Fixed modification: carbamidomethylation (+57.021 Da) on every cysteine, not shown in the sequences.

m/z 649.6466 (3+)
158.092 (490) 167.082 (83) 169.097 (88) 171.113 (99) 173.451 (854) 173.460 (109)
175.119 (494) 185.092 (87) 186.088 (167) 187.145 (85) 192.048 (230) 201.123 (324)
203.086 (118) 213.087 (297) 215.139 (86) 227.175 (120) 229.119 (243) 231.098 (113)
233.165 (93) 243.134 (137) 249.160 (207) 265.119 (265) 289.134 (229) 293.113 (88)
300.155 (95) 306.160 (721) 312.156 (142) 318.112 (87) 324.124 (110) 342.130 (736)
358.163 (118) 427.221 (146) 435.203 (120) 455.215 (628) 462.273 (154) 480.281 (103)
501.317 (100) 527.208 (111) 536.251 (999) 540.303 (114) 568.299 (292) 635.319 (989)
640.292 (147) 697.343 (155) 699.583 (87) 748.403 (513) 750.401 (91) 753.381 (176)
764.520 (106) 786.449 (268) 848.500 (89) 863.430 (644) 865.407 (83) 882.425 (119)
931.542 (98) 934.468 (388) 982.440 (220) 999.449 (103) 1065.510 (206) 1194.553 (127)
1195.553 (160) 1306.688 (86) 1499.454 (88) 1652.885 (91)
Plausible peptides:
1) NAPDELIEMADLVTEMR: near certain
Mods: none
Formula: C81H135N21O30S2
Monoisotopic mass: 1945.9125 Da
Share of listed intensity explained: 71%
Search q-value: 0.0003
Protein match: Putative cob(I)yrinic acid a,c-diamide adenosyltransferase (cobO, D5RFR4)
Location: 139-155
Protein's organism: Fusobacterium nucleatum
Ions assigned:
158.092 a2
169.097 internal AP
175.119 y1
185.092 internal PD-28
186.088 b2
201.123 internal VT
203.086 internal MA
213.087 internal PD
215.139 internal EL-28
227.175 internal LI
229.119 internal DL
231.098 internal TE
243.134 internal EL
289.134 y2-17
300.155 internal ADL
306.160 y2
318.112 internal MAD
342.130 internal PDE
358.163 internal DEL
435.203 y3
455.215 internal PDEL
527.208 b5
536.251 y4
568.299 internal PDELI
635.319 y5
640.292 b6
697.343 internal PDELIE
748.403 y6
753.381 b7
863.430 y7
882.425 b8
934.468 y8
1065.510 y9
1194.553 y10
1195.553 y10 13C

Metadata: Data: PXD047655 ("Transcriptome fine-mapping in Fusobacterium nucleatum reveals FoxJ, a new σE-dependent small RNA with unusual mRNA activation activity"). Taxon: Fusobacterium nucleatum subsp. nucleatum ATCC 23726. The protease used was trypsin. The measurements used Orbitrap Fusion as the mass spectrometer and HCD for fragmentation.